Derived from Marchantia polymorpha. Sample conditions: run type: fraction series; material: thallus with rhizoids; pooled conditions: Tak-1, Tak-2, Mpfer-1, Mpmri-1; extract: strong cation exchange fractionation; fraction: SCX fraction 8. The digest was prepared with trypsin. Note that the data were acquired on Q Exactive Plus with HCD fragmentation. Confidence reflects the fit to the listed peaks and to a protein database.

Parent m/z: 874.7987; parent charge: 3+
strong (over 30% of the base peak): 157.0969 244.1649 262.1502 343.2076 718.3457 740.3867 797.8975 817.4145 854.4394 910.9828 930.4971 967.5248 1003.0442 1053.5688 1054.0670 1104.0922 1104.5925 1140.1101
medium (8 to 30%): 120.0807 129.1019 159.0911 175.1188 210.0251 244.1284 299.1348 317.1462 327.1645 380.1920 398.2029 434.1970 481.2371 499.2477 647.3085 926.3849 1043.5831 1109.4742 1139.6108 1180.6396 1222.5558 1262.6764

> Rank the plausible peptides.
{"VGSTATTALLLDNGQHLIVANVGDSR": "confident"}

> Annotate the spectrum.
y1 175.1188
y2 262.1502
y4 434.1970
y6 647.3085
y7 718.3457
y8 817.4145
y9 930.4971
y10 1043.5831
y11 1180.6396
y14^2 740.3867
y15^2 797.8975
y16^2 854.4394
y17^2 910.9828
y18^2 967.5248
y19^2 1003.0442
y20^2 1053.5688
y21^2 1104.0922
y22^2 1139.6108
b2 157.0969
b3 244.1284
b4-H2O 327.1645
b5-H2O 398.2029
b6-H2O 499.2477
a2 129.1019
int(GSTA) 317.1462
y20^2 M+1 1054.0670
y21^2 M+1 1104.5925
y22^2 M+1 1140.1101

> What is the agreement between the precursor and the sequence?
Against the calculated m/z of 874.7997, the error is -1.2 ppm.